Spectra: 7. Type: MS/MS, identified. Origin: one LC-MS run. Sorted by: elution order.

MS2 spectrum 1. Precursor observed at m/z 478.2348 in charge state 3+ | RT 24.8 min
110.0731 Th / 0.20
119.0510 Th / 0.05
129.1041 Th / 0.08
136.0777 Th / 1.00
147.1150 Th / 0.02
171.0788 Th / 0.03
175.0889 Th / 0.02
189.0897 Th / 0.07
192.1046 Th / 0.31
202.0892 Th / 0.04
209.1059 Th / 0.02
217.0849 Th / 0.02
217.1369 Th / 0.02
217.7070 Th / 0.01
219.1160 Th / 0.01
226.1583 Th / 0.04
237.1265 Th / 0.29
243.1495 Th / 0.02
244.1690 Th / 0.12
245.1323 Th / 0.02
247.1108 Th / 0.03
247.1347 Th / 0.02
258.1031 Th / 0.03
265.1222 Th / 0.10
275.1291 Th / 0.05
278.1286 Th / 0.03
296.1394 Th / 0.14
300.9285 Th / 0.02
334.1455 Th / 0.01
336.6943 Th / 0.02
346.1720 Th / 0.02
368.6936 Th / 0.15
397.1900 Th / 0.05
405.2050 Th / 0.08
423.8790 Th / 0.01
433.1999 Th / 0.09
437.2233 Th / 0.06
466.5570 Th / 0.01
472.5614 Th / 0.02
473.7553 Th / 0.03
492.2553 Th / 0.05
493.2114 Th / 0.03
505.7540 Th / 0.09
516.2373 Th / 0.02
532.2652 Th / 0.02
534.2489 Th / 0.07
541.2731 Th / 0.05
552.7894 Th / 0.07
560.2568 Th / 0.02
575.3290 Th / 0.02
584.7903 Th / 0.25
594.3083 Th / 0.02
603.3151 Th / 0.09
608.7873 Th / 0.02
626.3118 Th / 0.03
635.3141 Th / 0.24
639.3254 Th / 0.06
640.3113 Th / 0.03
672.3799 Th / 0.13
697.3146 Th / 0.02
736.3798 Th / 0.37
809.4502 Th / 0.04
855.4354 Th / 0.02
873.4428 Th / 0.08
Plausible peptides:
  YTSAHHPFTM[Oxidation]PK (near certain)
Elemental formula: C65H93N17O18S; Backbone bonds with an ion: 10 of 11; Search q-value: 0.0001; Order not shown by the fragments: T9-M10
Matched peaks: 147.1150 (y1), 244.1690 (y2), 492.2553 (y4), 639.3254 (y5), 736.3798 (y6), 368.6936 (y6(2+)), 873.4428 (y7), 437.2233 (y7(2+)), 505.7540 (y8(2+)), 541.2731 (y9(2+)), 584.7903 (y10(2+)), 635.3141 (y11(2+)), 423.8790 (y11(3+)), 265.1222 (b2), 560.2568 (b5), 697.3146 (b6), 129.1041 (y1-H2O), 226.1583 (y2-H2O), 575.3290 (y5-CH4SO), 672.3799 (y6-CH4SO), 336.6943 (y6-CH4SO(2+)), 855.4354 (y7-H2O), 473.7553 (y8-CH4SO(2+)), 532.2652 (y9-H2O(2+)), 552.7894 (y10-CH4SO(2+)), 603.3151 (y11-CH4SO(2+)), 626.3118 (y11-H2O(2+)), 247.1108 (b2-H2O), 334.1455 (b3-H2O), 237.1265 (a2), 472.5614 (precursor-NH3(3+)), 171.0788 (TS-H2O internal), 189.0897 (TS internal), 209.1059 (AH internal), 217.1369 (PF-CO internal), 245.1323 (PF internal), 247.1347 (HH-CO internal), 275.1291 (HH internal), 278.1286 (SAH-H2O internal), 296.1394 (SAH internal), 397.1900 (TSAH internal), 433.1999 (SAHH internal), 110.0731 (immonium H), 136.0777 (immonium Y)

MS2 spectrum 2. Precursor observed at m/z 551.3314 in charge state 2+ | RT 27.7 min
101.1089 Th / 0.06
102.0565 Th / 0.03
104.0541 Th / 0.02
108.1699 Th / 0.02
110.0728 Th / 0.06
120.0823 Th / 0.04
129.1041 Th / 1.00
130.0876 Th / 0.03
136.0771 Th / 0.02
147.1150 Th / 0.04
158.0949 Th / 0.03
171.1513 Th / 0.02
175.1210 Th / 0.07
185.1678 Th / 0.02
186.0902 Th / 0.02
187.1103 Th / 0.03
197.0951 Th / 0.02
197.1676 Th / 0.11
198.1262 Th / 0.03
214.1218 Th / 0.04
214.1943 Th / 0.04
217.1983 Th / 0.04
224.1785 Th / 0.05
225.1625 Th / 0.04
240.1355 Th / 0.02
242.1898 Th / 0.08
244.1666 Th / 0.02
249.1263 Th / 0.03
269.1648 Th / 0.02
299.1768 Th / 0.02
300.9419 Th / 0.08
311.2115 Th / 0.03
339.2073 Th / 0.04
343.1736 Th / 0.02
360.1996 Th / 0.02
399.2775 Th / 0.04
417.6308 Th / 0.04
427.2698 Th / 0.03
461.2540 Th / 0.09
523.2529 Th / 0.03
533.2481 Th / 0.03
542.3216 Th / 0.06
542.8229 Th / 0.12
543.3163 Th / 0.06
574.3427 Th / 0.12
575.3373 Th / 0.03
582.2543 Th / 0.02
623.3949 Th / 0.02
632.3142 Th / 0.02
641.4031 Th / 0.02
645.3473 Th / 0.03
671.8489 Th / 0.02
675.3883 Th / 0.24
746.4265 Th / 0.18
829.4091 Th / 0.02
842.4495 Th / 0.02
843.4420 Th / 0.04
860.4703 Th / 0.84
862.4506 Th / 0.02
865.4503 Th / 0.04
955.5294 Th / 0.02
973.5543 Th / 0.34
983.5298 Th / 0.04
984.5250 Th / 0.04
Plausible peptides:
  KINATITNAR (near certain)
Elemental formula: C46H84N16O15; Backbone bonds with an ion: 8 of 9; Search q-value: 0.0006; Order not shown by the fragments: N8-A9
Matched peaks: 175.1210 (y1), 360.1996 (y3), 461.2540 (y4), 574.3427 (y5), 675.3883 (y6), 746.4265 (y7), 860.4703 (y8), 973.5543 (y9), 242.1898 (b2), 427.2698 (b4), 641.4031 (b6), 158.0949 (y1-NH3), 343.1736 (y3-NH3), 842.4495 (y8-H2O), 843.4420 (y8-NH3), 224.1785 (b2-H2O), 225.1625 (b2-NH3), 339.2073 (b3-NH3), 623.3949 (b6-H2O), 101.1089 (a1), 214.1943 (a2), 399.2775 (a4), 542.3216 (precursor-H2O(2+)), 542.8229 (precursor-NH3(2+)), 186.0902 (NA internal), 299.1768 (INA internal)

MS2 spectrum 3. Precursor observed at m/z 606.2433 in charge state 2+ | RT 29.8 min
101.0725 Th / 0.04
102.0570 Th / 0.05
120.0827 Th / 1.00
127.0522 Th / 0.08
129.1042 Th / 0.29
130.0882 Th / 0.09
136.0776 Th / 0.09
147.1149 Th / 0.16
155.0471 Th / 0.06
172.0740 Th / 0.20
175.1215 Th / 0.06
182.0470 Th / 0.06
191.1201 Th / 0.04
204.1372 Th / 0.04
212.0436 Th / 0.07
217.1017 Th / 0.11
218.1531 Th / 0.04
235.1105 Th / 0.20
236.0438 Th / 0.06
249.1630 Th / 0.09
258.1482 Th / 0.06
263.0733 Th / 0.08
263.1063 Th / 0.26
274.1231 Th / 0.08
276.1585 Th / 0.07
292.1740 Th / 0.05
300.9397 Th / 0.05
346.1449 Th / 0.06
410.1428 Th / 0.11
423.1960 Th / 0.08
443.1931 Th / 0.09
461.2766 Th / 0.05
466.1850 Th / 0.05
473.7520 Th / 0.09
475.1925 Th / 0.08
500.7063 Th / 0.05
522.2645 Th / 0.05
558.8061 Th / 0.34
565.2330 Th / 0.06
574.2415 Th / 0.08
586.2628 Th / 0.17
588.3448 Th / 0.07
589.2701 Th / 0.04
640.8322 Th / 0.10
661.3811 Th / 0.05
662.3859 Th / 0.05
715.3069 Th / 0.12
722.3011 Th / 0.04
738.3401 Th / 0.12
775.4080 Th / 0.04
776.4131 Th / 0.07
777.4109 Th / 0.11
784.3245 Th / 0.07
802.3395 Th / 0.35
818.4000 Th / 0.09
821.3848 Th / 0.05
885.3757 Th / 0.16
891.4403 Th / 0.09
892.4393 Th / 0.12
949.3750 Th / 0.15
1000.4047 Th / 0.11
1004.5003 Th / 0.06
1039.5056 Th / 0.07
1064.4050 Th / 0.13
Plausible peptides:
  FDM[Oxidation]SEYM[Oxidation]EK (near certain)
Elemental formula: C51H74N10O20S2; Backbone bonds with an ion: 8 of 8; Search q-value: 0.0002; Order not shown by the fragments: none
Matched peaks: 147.1149 (y1), 276.1585 (y2), 423.1960 (y3), 586.2628 (y4), 715.3069 (y5), 802.3395 (y6), 949.3750 (y7), 475.1925 (y7(2+)), 1064.4050 (y8), 263.1063 (b2), 410.1428 (b3), 129.1042 (y1-H2O), 130.0882 (y1-NH3), 258.1482 (y2-H2O), 522.2645 (y4-CH4SO), 738.3401 (y6-CH4SO), 784.3245 (y6-H2O), 885.3757 (y7-CH4SO), 443.1931 (y7-CH4SO(2+)), 466.1850 (y7-H2O(2+)), 1000.4047 (y8-CH4SO), 346.1449 (b3-CH4SO), 235.1105 (a2), 574.2415 (precursor-CH4SO(2+)), 263.0733 (DM[Oxidation] internal), 102.0570 (immonium E), 120.0827 (immonium F), 136.0776 (immonium Y)

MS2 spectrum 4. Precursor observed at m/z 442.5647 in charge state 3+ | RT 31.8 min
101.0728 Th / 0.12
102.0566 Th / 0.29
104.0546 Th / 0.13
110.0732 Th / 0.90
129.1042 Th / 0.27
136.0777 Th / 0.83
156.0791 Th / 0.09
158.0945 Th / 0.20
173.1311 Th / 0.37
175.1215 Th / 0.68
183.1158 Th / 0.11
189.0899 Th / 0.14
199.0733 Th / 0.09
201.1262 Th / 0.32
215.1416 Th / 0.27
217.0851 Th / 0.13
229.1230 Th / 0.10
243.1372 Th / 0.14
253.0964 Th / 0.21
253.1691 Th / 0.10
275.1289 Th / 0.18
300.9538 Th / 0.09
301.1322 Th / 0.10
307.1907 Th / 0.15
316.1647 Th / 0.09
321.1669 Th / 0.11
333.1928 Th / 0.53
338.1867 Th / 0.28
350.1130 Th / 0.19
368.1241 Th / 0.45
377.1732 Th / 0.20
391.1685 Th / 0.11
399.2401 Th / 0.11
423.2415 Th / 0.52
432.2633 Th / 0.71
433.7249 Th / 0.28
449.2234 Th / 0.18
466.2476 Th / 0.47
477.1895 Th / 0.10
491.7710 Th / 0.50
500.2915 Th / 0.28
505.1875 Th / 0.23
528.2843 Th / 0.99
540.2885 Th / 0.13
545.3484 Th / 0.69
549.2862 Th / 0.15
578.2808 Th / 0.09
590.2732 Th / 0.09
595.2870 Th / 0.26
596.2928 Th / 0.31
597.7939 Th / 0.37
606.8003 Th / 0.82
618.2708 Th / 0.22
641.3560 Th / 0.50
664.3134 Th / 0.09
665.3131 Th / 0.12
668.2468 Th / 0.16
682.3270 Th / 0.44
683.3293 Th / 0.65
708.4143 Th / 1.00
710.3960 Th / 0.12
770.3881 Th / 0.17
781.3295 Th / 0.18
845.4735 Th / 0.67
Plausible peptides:
  IDDHHYLVSAR (very likely)
Elemental formula: C58H88N18O18; Backbone bonds with an ion: 9 of 10; Order not shown by the fragments: S9-A10
Matched peaks: 175.1215 (y1), 333.1928 (y3), 432.2633 (y4), 545.3484 (y5), 708.4143 (y6), 845.4735 (y7), 423.2415 (y7(2+)), 491.7710 (y8(2+)), 549.2862 (y9(2+)), 606.8003 (y10(2+)), 229.1230 (b2), 618.2708 (b5), 391.1685 (b6(2+)), 158.0945 (y1-NH3), 316.1647 (y3-NH3), 597.7939 (y10-H2O(2+)), 201.1262 (a2), 590.2732 (a5), 253.0964 (DH internal), 275.1289 (HH internal), 301.1322 (HY internal), 368.1241 (DDH internal), 505.1875 (DDHH internal), 110.0732 (immonium H), 136.0777 (immonium Y)
Probably mixed in: LREEISEQYR/3 at m/z 441.57, with 338.1867 (y2), 399.2401 (b3), 466.2476 (y3), 528.2843 (b4), 682.3270 (y5)

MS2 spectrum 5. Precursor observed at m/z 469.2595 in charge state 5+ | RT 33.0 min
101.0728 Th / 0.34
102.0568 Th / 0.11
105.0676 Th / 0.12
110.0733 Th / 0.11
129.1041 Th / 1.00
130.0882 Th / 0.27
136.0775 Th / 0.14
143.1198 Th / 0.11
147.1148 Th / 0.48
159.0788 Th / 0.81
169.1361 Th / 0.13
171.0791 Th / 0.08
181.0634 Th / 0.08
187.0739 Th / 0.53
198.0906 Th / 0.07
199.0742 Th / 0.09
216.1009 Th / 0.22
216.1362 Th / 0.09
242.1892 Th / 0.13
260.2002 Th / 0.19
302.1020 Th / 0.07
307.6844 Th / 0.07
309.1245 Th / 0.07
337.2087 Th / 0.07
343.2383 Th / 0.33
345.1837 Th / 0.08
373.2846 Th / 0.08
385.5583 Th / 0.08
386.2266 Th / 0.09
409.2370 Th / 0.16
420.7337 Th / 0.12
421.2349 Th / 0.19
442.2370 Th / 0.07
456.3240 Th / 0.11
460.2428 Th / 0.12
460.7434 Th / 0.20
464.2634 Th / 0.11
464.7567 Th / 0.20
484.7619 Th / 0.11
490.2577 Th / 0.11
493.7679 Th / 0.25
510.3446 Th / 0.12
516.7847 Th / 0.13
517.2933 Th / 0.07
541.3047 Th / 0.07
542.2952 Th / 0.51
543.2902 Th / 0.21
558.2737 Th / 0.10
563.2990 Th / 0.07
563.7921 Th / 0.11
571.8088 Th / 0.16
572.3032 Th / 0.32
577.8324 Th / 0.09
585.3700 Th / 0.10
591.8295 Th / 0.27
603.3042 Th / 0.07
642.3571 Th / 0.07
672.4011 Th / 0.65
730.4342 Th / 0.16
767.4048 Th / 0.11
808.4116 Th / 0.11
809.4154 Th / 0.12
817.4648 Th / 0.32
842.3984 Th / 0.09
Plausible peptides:
  LKDGEVSKEPVQSQSGYHIIK (near certain)
Elemental formula: C103H168N28O34; Backbone bonds with an ion: 13 of 20; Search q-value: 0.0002; Order not shown by the fragments: L1-K2, D3-V6, S7-E9, S13-Q14
Matched peaks: 147.1148 (y1), 260.2002 (y2), 373.2846 (y3), 510.3446 (y4), 337.2087 (y5(2+)), 730.4342 (y6), 817.4648 (y7), 409.2370 (y7(2+)), 516.7847 (y9(2+)), 242.1892 (b2), 642.3571 (b6), 493.7679 (b9(2+)), 542.2952 (b10(2+)), 591.8295 (b11(2+)), 129.1041 (y1-H2O), 130.0882 (y1-NH3), 464.2634 (y8-H2O(2+)), 464.7567 (y8-NH3(2+)), 571.8088 (y10-H2O(2+)), 572.3032 (y10-NH3(2+)), 420.7337 (b8-NH3(2+)), 484.7619 (b9-H2O(2+)), 302.1020 (DGE internal), 345.1837 (SKE internal), 442.2370 (SKEP internal), 101.0728 (immonium Q), 102.0568 (immonium E), 110.0733 (immonium H), 136.0775 (immonium Y)

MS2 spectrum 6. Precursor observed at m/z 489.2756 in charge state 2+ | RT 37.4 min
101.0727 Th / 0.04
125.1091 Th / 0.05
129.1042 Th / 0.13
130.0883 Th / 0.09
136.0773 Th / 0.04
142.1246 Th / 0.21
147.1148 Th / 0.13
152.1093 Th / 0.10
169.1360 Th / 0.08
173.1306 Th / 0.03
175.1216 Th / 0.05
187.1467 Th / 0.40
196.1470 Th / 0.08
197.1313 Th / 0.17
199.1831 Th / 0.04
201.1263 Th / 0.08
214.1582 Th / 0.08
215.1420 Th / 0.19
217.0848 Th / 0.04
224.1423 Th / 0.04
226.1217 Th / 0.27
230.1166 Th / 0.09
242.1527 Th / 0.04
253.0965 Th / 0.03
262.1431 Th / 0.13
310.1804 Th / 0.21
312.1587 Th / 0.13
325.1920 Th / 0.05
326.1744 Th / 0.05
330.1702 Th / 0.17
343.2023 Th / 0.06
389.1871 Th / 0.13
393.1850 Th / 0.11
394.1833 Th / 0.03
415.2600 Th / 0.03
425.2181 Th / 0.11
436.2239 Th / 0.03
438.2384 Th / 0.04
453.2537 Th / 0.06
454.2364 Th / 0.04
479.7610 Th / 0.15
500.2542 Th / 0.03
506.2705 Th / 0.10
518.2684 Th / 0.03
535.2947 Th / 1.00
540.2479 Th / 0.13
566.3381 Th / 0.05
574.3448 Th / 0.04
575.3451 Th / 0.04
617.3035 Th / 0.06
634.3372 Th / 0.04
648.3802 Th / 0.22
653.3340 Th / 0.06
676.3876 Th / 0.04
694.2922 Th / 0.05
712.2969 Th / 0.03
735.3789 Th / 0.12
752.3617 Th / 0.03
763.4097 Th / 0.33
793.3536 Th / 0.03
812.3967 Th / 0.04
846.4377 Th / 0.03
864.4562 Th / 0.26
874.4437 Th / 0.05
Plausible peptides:
  LTDIPQYK (near certain)
Elemental formula: C45H72N10O14; Backbone bonds with an ion: 7 of 7; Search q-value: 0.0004; Order not shown by the fragments: none
Matched peaks: 147.1148 (y1), 310.1804 (y2), 438.2384 (y3), 535.2947 (y4), 648.3802 (y5), 763.4097 (y6), 864.4562 (y7), 215.1420 (b2), 330.1702 (b3), 129.1042 (y1-H2O), 130.0883 (y1-NH3), 518.2684 (y4-NH3), 197.1313 (b2-H2O), 312.1587 (b3-H2O), 187.1467 (a2), 217.0848 (TD internal), 226.1217 (PQ internal), 326.1744 (DIP internal), 389.1871 (PQY internal), 454.2364 (DIPQ internal), 101.0727 (immonium Q), 136.0773 (immonium Y)

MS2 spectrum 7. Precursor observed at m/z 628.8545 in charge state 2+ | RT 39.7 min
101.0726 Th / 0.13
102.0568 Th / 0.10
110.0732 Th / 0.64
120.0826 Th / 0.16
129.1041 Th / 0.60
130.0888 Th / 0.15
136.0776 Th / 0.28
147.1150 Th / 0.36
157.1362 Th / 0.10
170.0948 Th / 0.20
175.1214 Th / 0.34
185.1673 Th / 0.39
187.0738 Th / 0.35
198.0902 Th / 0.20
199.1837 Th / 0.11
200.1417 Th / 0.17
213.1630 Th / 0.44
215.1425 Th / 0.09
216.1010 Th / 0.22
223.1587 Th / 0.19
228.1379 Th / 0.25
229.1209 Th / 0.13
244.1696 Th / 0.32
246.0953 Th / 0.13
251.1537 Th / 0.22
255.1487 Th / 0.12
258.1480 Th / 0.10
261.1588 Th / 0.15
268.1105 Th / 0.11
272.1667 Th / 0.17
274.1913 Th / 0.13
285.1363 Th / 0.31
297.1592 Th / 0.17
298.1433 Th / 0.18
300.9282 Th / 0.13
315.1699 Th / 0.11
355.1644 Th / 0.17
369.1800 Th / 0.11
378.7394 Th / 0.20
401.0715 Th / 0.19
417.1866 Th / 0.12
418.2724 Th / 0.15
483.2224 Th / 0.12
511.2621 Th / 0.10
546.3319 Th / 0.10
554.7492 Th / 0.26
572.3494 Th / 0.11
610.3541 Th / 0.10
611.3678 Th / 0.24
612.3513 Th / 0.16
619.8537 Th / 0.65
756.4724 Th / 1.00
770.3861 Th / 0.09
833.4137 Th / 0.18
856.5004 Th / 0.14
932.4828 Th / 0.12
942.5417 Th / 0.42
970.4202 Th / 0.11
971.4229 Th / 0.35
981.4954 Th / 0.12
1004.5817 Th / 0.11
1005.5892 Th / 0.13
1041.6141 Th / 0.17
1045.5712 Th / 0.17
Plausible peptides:
  QSVGEPLQTGLK (near certain)
Elemental formula: C54H93N15O19; Backbone bonds with an ion: 6 of 11; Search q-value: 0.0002; Order not shown by the fragments: Q1-S2, G4-E5, P6-L7, T9-L11
Matched peaks: 147.1150 (y1), 418.2724 (y4), 546.3319 (y5), 756.4724 (y7), 378.7394 (y7(2+)), 942.5417 (y9), 1041.6141 (y10), 216.1010 (b2), 315.1699 (b3), 129.1041 (y1-H2O), 130.0888 (y1-NH3), 198.0902 (b2-H2O), 297.1592 (b3-H2O), 298.1433 (b3-NH3), 355.1644 (b4-NH3), 483.2224 (b5-H2O), 101.0726 (a1), 619.8537 (precursor-H2O(2+)), 272.1667 (TGL internal), 102.0568 (immonium E)

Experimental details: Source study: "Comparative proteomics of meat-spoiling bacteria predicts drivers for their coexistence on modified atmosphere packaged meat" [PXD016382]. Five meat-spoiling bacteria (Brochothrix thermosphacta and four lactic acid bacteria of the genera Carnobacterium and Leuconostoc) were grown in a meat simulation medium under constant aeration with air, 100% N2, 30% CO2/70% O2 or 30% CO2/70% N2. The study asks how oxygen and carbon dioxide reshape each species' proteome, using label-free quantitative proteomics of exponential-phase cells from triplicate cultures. Sample conditions: material: bacterial cells; medium: meat simulation medium; time: exponential growth phase. The protein sample was treated with trypsin for digestion. Instrument = Q Exactive HF-X; fragmentation = HCD.